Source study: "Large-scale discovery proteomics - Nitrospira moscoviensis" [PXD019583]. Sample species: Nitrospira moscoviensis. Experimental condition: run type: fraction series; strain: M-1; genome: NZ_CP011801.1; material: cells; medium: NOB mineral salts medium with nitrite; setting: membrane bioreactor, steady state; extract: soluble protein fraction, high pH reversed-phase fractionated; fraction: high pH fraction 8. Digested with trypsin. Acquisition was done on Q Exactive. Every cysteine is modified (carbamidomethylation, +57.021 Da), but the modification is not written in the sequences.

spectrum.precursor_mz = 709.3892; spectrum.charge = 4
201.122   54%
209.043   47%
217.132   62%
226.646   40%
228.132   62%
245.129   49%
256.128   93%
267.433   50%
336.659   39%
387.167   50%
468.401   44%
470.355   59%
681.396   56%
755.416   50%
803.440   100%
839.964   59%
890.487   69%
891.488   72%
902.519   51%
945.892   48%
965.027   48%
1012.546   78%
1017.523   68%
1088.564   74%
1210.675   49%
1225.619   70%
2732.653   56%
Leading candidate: LSNGLNIVPFTGIGLIHASLDKGTGPSR, probability 90%
Modifications: none
Chemical formula: C126H208N36O38
Calculated mass: 2833.5450 Da
Matched intensity: 44%
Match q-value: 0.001
Source protein: Outer membrane protein beta-barrel domain-containing protein (NITMOv2_0393, A0A0K2G7H8)
Precursor neutral mass: 2833.528 Da
Order not shown by the fragments: L1-S2, N3-V8, P9-F10, G12-I16, S19-R28
Fragment annotation: 1017.523 is y10 | 1088.564 is y11 | 1225.619 is y12 | 839.964 is y17++ | 890.487 is y18++ | 1012.546 is y20++ | 201.122 is b2 | 891.488 is b9-NH3 | 228.132 is internal GIG | 256.128 is internal TGP